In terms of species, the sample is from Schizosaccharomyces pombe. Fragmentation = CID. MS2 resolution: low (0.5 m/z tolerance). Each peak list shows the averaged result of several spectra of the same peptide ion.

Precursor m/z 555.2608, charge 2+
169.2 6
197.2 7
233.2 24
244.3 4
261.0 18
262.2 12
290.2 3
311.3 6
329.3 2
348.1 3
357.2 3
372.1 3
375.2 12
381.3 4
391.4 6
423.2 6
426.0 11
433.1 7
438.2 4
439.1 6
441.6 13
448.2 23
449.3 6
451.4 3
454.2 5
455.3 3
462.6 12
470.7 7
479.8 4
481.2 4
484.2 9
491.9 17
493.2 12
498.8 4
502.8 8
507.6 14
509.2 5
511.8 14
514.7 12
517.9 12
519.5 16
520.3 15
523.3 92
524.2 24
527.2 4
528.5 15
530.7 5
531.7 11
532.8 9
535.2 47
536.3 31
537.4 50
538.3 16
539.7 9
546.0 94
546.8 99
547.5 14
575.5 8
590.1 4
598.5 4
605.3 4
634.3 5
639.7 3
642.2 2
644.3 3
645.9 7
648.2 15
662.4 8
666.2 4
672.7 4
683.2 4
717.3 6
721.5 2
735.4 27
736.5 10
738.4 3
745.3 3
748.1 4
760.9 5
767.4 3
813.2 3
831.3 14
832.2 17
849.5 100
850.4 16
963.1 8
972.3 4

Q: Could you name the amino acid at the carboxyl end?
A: Residue: lysine (K).

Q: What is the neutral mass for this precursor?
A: From (m/z − 1.00728) × 2 we get 1108.507 Da.

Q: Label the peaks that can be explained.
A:
448.2 y4
535.2 y5 +S
648.2 y6 +L
735.4 y7 +S
849.5 y8 +N
261.0 b2 +M(+15.99)I
375.2 b3 +N
662.4 b6 +SLS
717.3 y7-H2O
357.2 b3-H2O
644.3 b6-H2O
233.2 a2
831.3 b8-NH3 or y8-H2O
546.0 precursor-H2O++
449.3 y4 isotope
736.5 y7 isotope
850.4 y8 isotope

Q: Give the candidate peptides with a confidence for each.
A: M(+15.99)INSLSGEDK
Chance of being right: 99%
Alternatives: n/a

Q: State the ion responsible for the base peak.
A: The signal at m/z 849.5 corresponds to y8, namely the last 8 residues (NSLSGEDK), charge 1+.

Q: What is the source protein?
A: Phosphatidylinositol 4-kinase stt4 (stt4, Q9USR3), residues 1492 to 1501.

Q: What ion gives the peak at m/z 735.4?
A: That's y7 at m/z 735.4, in other words the last 7 residues (SLSGEDK), charge 1+.